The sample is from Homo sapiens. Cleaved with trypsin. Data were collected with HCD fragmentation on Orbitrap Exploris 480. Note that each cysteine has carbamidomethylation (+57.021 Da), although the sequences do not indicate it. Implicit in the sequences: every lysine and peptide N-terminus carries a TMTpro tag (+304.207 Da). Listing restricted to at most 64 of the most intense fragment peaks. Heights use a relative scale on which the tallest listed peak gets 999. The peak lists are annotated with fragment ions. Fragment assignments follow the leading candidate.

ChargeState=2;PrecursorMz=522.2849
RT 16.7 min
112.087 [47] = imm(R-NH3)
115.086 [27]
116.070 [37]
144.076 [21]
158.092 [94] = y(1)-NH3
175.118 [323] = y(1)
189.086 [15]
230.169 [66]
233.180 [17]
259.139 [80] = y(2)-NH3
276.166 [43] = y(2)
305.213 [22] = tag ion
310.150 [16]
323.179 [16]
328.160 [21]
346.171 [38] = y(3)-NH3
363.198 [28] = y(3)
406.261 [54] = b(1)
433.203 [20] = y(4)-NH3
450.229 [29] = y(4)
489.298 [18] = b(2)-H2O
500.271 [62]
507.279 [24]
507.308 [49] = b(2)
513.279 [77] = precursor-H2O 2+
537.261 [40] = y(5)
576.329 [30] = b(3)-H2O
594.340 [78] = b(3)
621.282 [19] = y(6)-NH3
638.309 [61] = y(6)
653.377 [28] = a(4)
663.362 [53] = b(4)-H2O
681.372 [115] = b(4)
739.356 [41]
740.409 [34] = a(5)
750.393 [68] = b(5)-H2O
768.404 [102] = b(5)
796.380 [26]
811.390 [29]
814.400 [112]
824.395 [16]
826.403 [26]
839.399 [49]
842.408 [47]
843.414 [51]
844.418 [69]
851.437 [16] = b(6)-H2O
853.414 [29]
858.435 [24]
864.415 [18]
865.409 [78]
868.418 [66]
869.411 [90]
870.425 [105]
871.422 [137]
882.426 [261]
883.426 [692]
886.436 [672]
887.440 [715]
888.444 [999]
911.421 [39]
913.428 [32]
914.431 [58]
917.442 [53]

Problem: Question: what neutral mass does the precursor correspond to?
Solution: By the relation M = (m/z − 1.00728) × 2, M is 1042.555 Da.

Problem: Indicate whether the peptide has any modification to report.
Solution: No modification to report.

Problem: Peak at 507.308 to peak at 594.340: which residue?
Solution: A difference of 87.032 is observed; it matches serine (S), residue mass 87.032.

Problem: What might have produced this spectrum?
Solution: TTSSSTR
ID confidence: high

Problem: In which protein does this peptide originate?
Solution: Adhesion G-protein coupled receptor G4 (ADGRG4, Q8IZF6), residues 1419 to 1425; number of other genes with the same peptide: 1.

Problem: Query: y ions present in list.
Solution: y1, y2, y3, y4, y5 and y6.

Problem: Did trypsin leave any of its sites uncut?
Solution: None present.

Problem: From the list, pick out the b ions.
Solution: b1, b2, b3, b4 and b5.